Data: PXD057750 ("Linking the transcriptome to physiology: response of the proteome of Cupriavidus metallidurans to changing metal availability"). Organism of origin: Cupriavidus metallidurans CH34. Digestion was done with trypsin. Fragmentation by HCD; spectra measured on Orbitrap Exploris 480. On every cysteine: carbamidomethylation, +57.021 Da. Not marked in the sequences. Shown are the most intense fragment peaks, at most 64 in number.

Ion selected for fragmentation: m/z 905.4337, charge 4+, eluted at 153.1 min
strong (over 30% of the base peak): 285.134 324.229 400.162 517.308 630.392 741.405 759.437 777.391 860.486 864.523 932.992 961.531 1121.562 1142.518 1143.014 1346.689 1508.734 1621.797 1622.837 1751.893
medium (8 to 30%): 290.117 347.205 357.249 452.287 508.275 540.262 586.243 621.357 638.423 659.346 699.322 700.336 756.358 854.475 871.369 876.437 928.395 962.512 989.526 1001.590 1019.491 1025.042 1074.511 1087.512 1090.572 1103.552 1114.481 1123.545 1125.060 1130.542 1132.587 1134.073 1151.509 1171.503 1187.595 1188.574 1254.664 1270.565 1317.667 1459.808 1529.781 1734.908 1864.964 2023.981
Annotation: y3 +TAR (347.21), y5 +GL (517.31), y6 +L (630.39), y7 +E (759.44), y8 +T (860.49), y9 +T (961.53), y10 +C (1121.56), y12 +PV (1317.67), y12++ (659.35), b2 +FH (285.13), b3 +D (400.16), b4 +W (586.24), b5 +L (699.32), b6 +G (756.36), b7 +D (871.37), b8 +G (928.40), b9 +W (1114.48), b10 +G (1171.50), b11 +V (1270.57), b20++ (1151.51), y10-H2O (1103.55), y28-NH3++ (1508.73), b20-H2O++ (1142.52), b20-H2O++ 13C (1143.01)
Leading candidate: FHDWLGDGWGVLFSHPADYTPVCTTELGLTAR [firm, 99%]
Molecular formula: C166H236N42O48S
Intensity explained: 47%
Backbone bonds with an ion: 18 of 31
Taxon: Cupriavidus metallidurans
Measured neutral mass: 3617.706 Da